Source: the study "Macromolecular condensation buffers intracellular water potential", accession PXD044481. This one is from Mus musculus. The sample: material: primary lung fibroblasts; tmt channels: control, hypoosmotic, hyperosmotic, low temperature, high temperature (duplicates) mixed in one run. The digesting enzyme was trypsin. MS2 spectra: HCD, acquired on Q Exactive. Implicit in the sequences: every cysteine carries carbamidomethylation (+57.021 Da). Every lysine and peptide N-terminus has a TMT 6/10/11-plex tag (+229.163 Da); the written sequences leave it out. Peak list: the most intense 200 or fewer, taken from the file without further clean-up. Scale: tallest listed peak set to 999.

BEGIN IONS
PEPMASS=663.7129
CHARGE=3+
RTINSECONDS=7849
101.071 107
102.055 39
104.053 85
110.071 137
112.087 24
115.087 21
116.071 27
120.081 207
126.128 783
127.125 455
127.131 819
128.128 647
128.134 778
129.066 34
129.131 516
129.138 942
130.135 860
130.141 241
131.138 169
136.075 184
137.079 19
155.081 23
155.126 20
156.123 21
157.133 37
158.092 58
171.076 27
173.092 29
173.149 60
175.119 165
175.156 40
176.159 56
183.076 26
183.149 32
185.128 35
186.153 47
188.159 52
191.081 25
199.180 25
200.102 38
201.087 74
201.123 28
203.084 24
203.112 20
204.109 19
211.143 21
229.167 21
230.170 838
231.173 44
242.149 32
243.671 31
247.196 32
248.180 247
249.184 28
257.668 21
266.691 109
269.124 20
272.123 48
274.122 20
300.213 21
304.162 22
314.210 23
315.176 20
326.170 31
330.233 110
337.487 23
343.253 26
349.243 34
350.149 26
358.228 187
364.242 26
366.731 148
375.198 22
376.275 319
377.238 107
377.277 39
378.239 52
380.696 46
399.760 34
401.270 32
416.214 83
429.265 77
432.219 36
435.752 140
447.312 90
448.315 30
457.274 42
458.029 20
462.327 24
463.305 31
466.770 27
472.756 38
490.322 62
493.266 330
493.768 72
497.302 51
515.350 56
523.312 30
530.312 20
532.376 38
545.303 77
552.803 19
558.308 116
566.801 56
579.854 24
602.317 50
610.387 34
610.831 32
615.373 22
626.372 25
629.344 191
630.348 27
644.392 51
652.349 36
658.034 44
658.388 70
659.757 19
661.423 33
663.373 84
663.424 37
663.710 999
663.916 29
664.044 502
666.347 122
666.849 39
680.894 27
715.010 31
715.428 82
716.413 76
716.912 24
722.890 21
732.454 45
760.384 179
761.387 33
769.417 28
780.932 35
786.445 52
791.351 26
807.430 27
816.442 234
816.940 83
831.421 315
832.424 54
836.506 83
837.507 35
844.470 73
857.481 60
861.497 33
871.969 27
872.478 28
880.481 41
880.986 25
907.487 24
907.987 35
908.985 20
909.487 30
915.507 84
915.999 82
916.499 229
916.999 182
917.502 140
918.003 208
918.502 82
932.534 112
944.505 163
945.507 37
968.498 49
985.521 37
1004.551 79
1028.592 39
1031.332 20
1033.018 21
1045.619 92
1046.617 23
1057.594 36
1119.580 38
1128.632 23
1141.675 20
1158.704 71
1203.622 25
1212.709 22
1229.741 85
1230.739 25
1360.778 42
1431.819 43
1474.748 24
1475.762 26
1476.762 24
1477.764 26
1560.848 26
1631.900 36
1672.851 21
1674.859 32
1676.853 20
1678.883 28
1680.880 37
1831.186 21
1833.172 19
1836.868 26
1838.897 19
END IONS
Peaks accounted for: 101.071 Imm-Q, 102.055 Imm-E, 104.053 Imm-M, 112.087 Imm-R-17, 126.128 reporter, 127.125 reporter, 127.131 reporter, 128.128 reporter, 128.134 reporter, 129.131 reporter, 129.138 reporter, 130.135 reporter, 130.141 reporter, 131.138 reporter, 230.170 tag ion, 231.173 tag ion 13C, 266.691 y2^2, 272.123 internal-AEA, 274.122 internal-AMA, 330.233 a1, 358.228 b1, 366.731 y4^2, 376.275 y1, 377.277 y1 13C, 401.270 a2, 429.265 b2, 466.770 y6^2, 515.350 y2-17, 523.312 y7^2, 530.312 a3, 532.376 y2, 558.308 b3, 579.854 y8^2, 615.373 y9^2, 629.344 b4, 630.348 b4 13C, 644.392 y3-17, 658.034 p-17^3, 661.423 y3, 663.710 p^3, 664.044 p^3 13C, 680.894 y10^2, 715.428 y4-17, 716.413 y11^2, 716.912 y11^2 13C, 732.454 y4, 760.384 b5, 761.387 b5 13C, 780.932 y12^2, 807.430 b13^2, 831.421 b6, 832.424 b6 13C, 844.470 y5-17, 861.497 y5, 915.507 y6-17, 932.534 y6, 944.505 b7, 945.507 b7 13C, 1028.592 y7-17, 1045.619 y7, 1046.617 y7 13C, 1057.594 b8, 1128.632 b9, 1141.675 y8-17, 1158.704 y8, 1212.709 y9-17, 1229.741 y9, 1230.739 y9 13C, 1360.778 y10, 1431.819 y11, 1560.848 y12, 1631.900 y13
ID: QAEAMALLAEAERK
Certainty: 0.99
Calculated monoisotopic mass: 1988.1130 Da
Precursor error: +1.9 ppm
Backbone bonds with an ion: 13 of 13
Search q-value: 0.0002
Neutral mass: 1988.117 Da